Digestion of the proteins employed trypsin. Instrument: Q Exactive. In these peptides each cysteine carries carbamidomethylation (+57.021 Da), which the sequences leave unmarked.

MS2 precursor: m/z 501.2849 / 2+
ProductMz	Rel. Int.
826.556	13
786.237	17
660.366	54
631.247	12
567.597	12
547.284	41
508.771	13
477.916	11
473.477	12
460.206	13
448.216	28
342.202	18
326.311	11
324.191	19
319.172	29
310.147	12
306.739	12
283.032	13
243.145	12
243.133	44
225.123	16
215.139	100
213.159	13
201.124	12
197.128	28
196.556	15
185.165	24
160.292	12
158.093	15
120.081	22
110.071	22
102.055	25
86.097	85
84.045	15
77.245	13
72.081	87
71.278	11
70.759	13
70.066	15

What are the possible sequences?
EIVLVEGSR 99%

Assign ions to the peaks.
- 72.08: imm. V
- 84.05: imm. E-H2O
- 86.10: imm. L/I
- 102.06: a1
- 158.09: y1-NH3
- 185.17: int IV-CO
- 213.16: int IV
- 215.14: a2
- 225.12: b2-H2O
- 243.13: b2
- 319.17: y3
- 324.19: b3-H2O
- 342.20: b3
- 448.22: y4
- 547.28: y5
- 660.37: y6

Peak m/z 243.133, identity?
The peak at m/z 243.133 is the ion b2, which here means the first 2 residues (EI), charge 1+.

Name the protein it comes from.
Lysosome membrane protein 2-like (LOC115592573, A0A671V3F1), residues 42 to 50.

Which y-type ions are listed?
y3, y4, y5 and y6.

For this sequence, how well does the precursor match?
We calculate m/z 501.2849, so the error is -0.1 ppm.